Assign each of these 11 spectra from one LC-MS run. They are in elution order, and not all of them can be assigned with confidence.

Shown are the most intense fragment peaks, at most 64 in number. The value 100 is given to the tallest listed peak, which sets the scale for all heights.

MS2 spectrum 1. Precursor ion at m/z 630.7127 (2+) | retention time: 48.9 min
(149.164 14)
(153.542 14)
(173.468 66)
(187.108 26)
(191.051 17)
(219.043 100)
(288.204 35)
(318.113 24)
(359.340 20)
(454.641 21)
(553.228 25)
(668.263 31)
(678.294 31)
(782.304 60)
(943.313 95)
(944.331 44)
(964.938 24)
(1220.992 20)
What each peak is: [(553.228, "y5"), (668.263, "y6 +N[Deamidated]"), (782.304, "y8 +GG"), (943.313, "y9 +C[Carboxymethyl]"), (219.043, "b2 +C[Carboxymethyl]G"), (318.113, "b3 +V"), (191.051, "a2")]
Suggested sequence: C[Carboxymethyl]GVC[Carboxymethyl]GGN[Deamidated]GSTC[Carboxymethyl]K 90%
Backbone bonds with an ion: 5 of 11

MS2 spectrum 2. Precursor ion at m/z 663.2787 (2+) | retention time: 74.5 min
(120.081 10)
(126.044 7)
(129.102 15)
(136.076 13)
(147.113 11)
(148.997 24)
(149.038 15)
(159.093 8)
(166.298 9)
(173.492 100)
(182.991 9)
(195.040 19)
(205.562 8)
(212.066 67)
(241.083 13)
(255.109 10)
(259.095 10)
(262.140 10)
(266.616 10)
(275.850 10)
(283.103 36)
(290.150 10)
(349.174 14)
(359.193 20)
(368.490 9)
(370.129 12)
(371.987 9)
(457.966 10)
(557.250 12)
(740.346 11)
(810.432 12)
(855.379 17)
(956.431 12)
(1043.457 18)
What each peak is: [(147.113, "y1 +K"), (262.140, "y2 +D"), (349.174, "y3 +S"), (740.346, "y6 +YDL"), (855.379, "y7 +D"), (956.431, "y8 +T"), (1043.457, "y9 +S"), (212.066, "b2 +N[Ammonia-loss]N"), (283.103, "b3 +A"), (370.129, "b4 +S"), (129.102, "y1-H2O"), (195.040, "b2-NH3"), (255.109, "a3"), (136.076, "imm(Y)")]
Suggested sequence: N[Ammonia-loss]NASTDYDLSDK 35%; alternatively NN[Ammonia-loss]ASTDYDLSDK 35%
The fragments leave the site open.

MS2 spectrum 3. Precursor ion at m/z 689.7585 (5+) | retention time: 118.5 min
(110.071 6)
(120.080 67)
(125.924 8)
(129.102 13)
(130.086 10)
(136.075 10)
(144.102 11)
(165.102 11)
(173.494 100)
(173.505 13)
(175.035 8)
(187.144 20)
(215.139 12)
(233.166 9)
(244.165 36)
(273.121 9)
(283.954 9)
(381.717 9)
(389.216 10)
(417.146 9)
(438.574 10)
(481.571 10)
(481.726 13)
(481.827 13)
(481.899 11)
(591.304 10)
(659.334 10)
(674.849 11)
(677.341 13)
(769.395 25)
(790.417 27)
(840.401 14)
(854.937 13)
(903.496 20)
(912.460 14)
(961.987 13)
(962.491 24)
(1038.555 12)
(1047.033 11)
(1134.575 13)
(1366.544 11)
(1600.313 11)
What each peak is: [(244.165, "y2 +PK"), (769.395, "y12^2"), (961.987, "y16^2"), (1047.033, "y18^2 +GL"), (677.341, "b7"), (790.417, "b8 +I"), (903.496, "b9 +L"), (129.102, "y1-H2O"), (130.086, "y1-NH3"), (962.491, "y8-H2O"), (659.334, "b7-H2O"), (273.121, "internal ANS"), (389.216, "internal LFQ"), (110.071, "imm(H)"), (120.080, "imm(F)")]
Suggested sequence: GPHLANSILFQSSGLTNGIIEEK[Carboxymethyl]DIHEELPK 35%

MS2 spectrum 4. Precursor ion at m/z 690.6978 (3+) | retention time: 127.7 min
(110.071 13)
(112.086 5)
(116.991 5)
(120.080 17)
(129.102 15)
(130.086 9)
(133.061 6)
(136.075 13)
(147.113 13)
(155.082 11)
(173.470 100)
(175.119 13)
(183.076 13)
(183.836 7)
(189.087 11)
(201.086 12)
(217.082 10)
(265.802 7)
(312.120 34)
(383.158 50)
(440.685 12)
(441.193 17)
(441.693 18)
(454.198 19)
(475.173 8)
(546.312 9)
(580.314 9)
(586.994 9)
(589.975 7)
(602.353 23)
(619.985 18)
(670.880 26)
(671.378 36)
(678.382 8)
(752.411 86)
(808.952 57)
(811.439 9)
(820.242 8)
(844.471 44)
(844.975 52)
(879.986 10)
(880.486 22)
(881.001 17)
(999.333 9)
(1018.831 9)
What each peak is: [(175.119, "y1 +R"), (602.353, "y9^2"), (670.880, "y10^2 +H"), (752.411, "y11^2 +Y"), (808.952, "y12^2 +I"), (844.471, "y13^2 +A"), (879.986, "y14^2 +A"), (586.994, "y14^3"), (201.086, "b2 +EA"), (312.120, "b3 +E[Dehydrated]"), (383.158, "b4 +A"), (454.198, "b5 +A"), (183.076, "b2-H2O"), (110.071, "imm(H)"), (120.080, "imm(F)"), (136.075, "imm(Y)"), (671.378, "y10^2 iso1"), (844.975, "y13^2 iso1")]
Suggested sequence: EAE[Dehydrated]AAIYHLQLFEELRR 80%; alternatively E[Dehydrated]AEAAIYHLQLFEELRR 10%
The fragments leave the site open.

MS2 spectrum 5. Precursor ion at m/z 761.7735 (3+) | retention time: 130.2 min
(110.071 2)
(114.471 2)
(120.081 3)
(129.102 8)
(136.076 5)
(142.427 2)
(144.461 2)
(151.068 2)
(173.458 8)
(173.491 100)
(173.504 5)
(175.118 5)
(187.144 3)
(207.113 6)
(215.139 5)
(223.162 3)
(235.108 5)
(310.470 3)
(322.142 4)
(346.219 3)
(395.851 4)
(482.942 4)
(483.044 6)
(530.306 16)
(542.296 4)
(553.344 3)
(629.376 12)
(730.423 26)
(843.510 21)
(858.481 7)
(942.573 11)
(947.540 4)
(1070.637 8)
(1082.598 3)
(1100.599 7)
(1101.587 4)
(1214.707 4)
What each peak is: [(175.118, "y1 +R"), (530.306, "y5"), (629.376, "y6 +V"), (730.423, "y7 +T"), (843.510, "y8 +L"), (942.573, "y9 +V"), (1070.637, "y10 +Q"), (235.108, "b2 +SF"), (322.142, "b3 +S"), (1100.599, "b10"), (1082.598, "b10-H2O"), (542.296, "b10-NH3^2"), (207.113, "a2"), (187.144, "internal LT-CO"), (215.139, "internal LT"), (120.081, "imm(F)")]
Suggested sequence: SFSPLKEPLTIQVLTVGNALR 99%
Backbone bonds with an ion: 10 of 20

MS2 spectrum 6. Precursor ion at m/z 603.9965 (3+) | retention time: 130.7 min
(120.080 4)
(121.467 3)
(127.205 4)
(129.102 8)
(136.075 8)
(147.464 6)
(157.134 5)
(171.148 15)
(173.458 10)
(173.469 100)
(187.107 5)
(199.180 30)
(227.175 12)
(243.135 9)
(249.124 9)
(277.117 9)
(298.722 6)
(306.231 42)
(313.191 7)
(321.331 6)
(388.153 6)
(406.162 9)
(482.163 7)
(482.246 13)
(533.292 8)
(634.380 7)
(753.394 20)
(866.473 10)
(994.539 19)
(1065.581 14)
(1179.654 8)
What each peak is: [(753.394, "y5"), (866.473, "y6 +L"), (994.539, "y7 +Q"), (1065.581, "y8 +A"), (533.292, "y8^2"), (227.175, "b2 +LL"), (199.180, "a2"), (313.191, "internal LAQ"), (388.153, "internal EFE-H2O"), (406.162, "internal EFE"), (120.080, "imm(F)"), (136.075, "imm(Y)")]
Suggested sequence: LLEFELAQLTK[Carboxymethyl]QYR 35%

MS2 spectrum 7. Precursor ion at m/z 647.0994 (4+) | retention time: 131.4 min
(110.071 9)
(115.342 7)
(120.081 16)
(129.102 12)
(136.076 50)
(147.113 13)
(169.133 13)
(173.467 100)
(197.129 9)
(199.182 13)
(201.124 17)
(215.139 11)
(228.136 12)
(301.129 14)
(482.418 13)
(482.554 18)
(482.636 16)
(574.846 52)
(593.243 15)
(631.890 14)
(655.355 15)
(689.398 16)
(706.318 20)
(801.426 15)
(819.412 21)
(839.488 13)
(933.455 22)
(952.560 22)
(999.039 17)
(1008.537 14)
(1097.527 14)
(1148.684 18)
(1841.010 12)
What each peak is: [(147.113, "y1 +K"), (655.355, "y5"), (839.488, "y7 +AI"), (952.560, "y8 +L"), (1148.684, "y10 +PV"), (574.846, "y10^2"), (301.129, "b2 +YH"), (593.243, "b4 +YE"), (706.318, "b5 +L"), (819.412, "b6 +L"), (933.455, "b7 +N"), (129.102, "y1-H2O"), (169.133, "internal PV-CO"), (197.129, "internal PV"), (228.136, "internal LN"), (110.071, "imm(H)"), (136.076, "imm(Y)")]
Suggested sequence: YHYELLNYIDLPVLAIHGK[Carboxymethyl]QK 70%

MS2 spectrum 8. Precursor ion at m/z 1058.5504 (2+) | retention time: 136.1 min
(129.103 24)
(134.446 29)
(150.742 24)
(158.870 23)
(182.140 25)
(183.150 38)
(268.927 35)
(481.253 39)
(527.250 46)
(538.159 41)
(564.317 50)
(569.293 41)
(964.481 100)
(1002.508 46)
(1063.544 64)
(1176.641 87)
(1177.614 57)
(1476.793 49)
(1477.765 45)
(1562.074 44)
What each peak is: [(564.317, "y4"), (964.481, "y8"), (1063.544, "y9 +V"), (1176.641, "y10 +L"), (1476.793, "y13 +SNV"), (569.293, "b6"), (183.150, "a2"), (527.250, "internal PTGAEA")]
Suggested sequence: IPTGAEASNVLVGEVDFLER 90%
Backbone bonds with an ion: 6 of 19

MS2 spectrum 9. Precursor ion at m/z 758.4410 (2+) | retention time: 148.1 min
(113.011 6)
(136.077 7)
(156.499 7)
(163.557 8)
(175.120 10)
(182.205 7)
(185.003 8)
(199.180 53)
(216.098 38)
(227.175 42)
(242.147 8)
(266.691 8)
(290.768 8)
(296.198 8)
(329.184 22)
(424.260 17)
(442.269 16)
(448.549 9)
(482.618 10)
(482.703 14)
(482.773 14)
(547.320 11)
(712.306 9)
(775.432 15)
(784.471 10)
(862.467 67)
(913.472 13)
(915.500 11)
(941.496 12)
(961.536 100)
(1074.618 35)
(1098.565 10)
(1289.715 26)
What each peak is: [(175.120, "y1 +R"), (547.320, "y5"), (775.432, "y7 +S[Formyl]I"), (862.467, "y8 +S"), (961.536, "y9 +V"), (1074.618, "y10 +I"), (1289.715, "y12 +SQ"), (227.175, "b2 +LI"), (442.269, "b4 +SQ"), (296.198, "b3-H2O"), (424.260, "b4-H2O"), (199.180, "a2"), (216.098, "internal SQ"), (329.184, "internal ISQ")]
Suggested sequence: LISQIVSS[Formyl]ITASLR 80%; alternatively LISQIVSSITAS[Formyl]LR 5%
The fragments leave the site open.

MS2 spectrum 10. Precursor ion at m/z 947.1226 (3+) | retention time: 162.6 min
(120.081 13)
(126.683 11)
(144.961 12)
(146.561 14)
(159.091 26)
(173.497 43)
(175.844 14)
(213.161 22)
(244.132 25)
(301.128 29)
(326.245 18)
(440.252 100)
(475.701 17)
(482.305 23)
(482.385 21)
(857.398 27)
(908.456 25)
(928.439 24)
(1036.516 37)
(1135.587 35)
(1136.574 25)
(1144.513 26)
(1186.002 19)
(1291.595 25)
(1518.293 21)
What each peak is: [(244.132, "y2 +N[Ammonia-loss]K"), (440.252, "y4 +PV"), (857.398, "y8"), (928.439, "y9 +A"), (1144.513, "y11 +SE"), (1291.595, "y12 +F"), (908.456, "b8"), (1036.516, "b9 +Q"), (1135.587, "b10 +V"), (120.081, "imm(F)"), (159.091, "imm(W)")]
Suggested sequence: VHNESILDQVWNIFSEASNSEPVN[Ammonia-loss]K 40%

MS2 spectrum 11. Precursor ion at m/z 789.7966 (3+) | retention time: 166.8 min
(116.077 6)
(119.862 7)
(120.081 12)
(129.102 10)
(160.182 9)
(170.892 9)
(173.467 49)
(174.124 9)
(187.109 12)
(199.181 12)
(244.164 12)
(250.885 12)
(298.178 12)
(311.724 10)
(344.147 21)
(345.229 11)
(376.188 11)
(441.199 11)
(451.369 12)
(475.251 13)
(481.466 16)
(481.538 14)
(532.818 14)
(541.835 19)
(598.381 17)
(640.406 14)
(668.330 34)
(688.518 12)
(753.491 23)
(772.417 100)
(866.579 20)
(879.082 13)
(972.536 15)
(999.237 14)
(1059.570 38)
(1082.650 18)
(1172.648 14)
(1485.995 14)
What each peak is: [(376.188, "y3 +NDK"), (475.251, "y4 +V"), (772.417, "y7 +PSI"), (972.536, "y9 +SL"), (1059.570, "y10 +S"), (1172.648, "y11 +I"), (640.406, "b5"), (753.491, "b6 +I"), (866.579, "b7 +I"), (1082.650, "b9 +SE"), (541.835, "b9^2"), (129.102, "y1-H2O"), (532.818, "b9-H2O^2"), (298.178, "internal SLP")]
Suggested sequence: LVK[Carboxymethyl]QIIISEIISSLPSIVNDK 70%

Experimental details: Organism(s): Homo sapiens. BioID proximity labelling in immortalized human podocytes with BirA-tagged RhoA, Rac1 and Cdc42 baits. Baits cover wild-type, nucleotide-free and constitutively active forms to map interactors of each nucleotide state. Recorded for this sample: material: immortalized podocytes, streptavidin pulldown. Digested with trypsin. Note that the instrument was Orbitrap Fusion.